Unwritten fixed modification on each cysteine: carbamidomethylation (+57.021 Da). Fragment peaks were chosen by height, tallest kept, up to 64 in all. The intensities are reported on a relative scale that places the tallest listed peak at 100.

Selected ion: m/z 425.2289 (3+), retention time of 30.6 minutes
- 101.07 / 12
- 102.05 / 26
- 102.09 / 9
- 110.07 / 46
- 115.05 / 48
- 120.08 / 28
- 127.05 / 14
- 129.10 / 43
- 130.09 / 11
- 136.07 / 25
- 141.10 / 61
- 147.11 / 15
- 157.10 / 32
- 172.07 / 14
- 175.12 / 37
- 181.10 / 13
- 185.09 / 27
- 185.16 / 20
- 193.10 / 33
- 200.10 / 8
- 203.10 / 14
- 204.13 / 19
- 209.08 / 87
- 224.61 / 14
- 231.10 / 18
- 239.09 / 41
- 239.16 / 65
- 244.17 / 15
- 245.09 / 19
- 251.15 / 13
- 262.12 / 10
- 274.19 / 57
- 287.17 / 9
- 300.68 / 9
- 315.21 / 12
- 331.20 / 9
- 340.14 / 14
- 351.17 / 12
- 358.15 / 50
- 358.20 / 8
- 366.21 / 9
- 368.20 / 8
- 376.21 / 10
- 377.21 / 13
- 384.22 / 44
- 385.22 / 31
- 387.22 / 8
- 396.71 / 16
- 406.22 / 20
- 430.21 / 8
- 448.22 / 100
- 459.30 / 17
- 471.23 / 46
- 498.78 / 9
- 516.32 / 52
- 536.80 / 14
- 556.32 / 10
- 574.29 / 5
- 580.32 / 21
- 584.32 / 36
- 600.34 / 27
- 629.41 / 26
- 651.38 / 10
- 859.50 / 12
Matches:
#1 GYHLLK(+114.04)PM(+15.99)GK | 99%
Intensity explained: 35%; Cleavages seen: 8 of 9; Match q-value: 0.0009; Neutral mass: 1272.665 Da
Fragment matches:
imm. H 110.07
y1-H2O 129.10
y1-NH3 130.09
imm. Y 136.07
y1 147.11
a2 193.10
y2 204.13
y4^2+ 224.61
y3-CH4SO 287.17
b3-H2O 340.14
y3 351.17
b3 358.15
y4-CH4SO 384.22
y9^3+ 406.22
y4-H2O 430.21
y4 448.22
b4 471.23
b5 584.32

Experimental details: The sample originates from Mus musculus. Experimental condition: material: macrophages; treatment: vehicle (PBS); extract: K-ε-GG ubiquitin remnant peptide enrichment. Protein cleavage by trypsin. The measurements used Q Exactive as the mass spectrometer and HCD for fragmentation.